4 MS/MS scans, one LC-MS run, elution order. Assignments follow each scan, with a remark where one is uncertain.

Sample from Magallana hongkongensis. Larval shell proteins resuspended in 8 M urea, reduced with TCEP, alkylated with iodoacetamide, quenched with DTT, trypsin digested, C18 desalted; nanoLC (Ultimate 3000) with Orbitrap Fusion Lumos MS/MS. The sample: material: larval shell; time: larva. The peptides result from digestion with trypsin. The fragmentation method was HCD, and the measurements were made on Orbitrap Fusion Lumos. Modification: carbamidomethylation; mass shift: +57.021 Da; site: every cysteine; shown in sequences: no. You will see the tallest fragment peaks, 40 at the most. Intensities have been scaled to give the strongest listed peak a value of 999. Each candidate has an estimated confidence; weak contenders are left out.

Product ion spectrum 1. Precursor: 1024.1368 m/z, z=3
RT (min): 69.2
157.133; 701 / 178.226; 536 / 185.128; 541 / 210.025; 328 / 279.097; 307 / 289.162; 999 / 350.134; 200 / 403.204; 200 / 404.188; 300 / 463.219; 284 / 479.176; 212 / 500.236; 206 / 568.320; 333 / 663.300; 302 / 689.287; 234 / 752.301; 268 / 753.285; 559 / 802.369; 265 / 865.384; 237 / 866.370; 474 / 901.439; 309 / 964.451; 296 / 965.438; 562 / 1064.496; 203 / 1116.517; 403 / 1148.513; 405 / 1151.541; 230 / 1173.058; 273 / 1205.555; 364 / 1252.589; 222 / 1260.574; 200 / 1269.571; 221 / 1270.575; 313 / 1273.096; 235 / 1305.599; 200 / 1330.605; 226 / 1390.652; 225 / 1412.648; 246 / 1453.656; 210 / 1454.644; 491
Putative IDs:
1. VLYDAELSQMQ[Deamidated]THVSDTSVVLSM[Oxidation]DN[Deamidated]NR (less likely)
2. VLYDAELSQ[Deamidated]MQTHVSDTSVVLSM[Oxidation]DN[Deamidated]NR (less likely)
3. VLYDAELSQMQTHVSDTSVVLSM[Oxidation]DN[Deamidated]NR isolated at M+1 (less likely)
Observed mass: 3069.389 Da
Ions assigned (first sequence): y2 = 289.16, int YDA = 350.13, y3 = 404.19, int LYDA = 463.22, int YDAE = 479.18, y6-CH4SO = 689.29, y6 = 753.29, y7-CH4SO = 802.37, y7 = 866.37, y8-CH4SO = 901.44, y8 = 965.44, y10 = 1151.54, y11 = 1252.59, y13-CH4SO = 1390.65, y13 = 1454.64

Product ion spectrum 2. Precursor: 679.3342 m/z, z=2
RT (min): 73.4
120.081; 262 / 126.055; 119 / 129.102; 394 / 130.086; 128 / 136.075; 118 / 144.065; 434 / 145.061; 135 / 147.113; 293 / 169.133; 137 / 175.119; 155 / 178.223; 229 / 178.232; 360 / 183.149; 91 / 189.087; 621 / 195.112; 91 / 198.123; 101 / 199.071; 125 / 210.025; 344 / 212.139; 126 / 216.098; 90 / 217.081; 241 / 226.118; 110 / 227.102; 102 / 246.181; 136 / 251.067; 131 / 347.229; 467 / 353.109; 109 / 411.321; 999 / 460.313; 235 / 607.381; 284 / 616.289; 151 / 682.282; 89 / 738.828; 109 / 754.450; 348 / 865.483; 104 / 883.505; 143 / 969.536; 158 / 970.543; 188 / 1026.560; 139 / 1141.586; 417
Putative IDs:
1. DTN[Deamidated]GSQFFITVK (almost certain)
Monoisotopic mass: 1356.6561 Da; Bond coverage: 9 of 11; Observed mass: 1356.654 Da
Ions assigned: immonium F = 120.08, y1-H2O = 129.10, y1-NH3 = 130.09, int GS = 145.06, y1 = 147.11, a2 = 189.09, b2-H2O = 199.07, int SQ = 216.10, b2 = 217.08, y2 = 246.18, y3 = 347.23, y4 = 460.31, y5 = 607.38, y6 = 754.45, y7-NH3 = 865.48, y8 = 969.54, y8 iso1 = 970.54, y9 = 1026.56, y10 = 1141.59

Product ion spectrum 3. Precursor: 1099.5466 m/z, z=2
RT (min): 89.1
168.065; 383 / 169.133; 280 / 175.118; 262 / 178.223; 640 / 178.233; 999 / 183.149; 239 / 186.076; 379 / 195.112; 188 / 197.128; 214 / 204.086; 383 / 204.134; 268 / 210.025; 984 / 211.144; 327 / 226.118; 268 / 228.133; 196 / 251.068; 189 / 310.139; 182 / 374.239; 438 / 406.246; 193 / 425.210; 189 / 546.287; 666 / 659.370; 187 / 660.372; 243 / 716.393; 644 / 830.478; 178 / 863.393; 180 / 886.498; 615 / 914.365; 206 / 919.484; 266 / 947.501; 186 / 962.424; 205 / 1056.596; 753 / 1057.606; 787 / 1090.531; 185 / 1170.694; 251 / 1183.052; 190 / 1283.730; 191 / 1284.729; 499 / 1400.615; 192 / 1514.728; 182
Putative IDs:
1. GN[Deamidated]GGGGGGGGGDINIGLGLGIGDGIGK isolated at M+1 (highly likely)
Monoisotopic mass: 2196.0771 Da; Bond coverage: 8 of 26; Observed mass: 2197.079 Da (M+1 peak)
Ions assigned: y2 = 204.13, int GLG = 228.13, y4 = 374.24, y6 = 546.29, y7 = 659.37, y7 iso1 = 660.37, y8 = 716.39, y10 = 886.50, b13 = 914.37, y12 = 1056.60, y12 iso1 = 1057.61, prec-NH3++ = 1090.53, y14 = 1283.73, y14 iso1 = 1284.73

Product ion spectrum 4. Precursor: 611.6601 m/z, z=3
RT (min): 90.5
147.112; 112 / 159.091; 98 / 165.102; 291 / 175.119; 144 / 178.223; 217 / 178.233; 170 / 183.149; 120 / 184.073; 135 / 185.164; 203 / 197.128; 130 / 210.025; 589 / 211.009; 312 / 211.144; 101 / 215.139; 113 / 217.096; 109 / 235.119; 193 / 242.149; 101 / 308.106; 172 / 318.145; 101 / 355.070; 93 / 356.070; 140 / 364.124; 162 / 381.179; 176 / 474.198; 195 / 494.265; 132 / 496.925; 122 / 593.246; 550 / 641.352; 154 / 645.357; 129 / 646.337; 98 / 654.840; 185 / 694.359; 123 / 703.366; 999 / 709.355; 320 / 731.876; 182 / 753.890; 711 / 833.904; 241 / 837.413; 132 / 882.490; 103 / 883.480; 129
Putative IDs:
1. VLQ[Deamidated]GLEIELQSQLSM[Oxidation]K (more likely than not)
Observed mass: 1831.958 Da
Ions assigned: y1 = 147.11, a2 = 185.16, y3 = 381.18, y4 = 494.27, b6 = 641.35, y6-CH4SO = 645.36, y6 = 709.36, y7 = 837.41, b8 = 883.48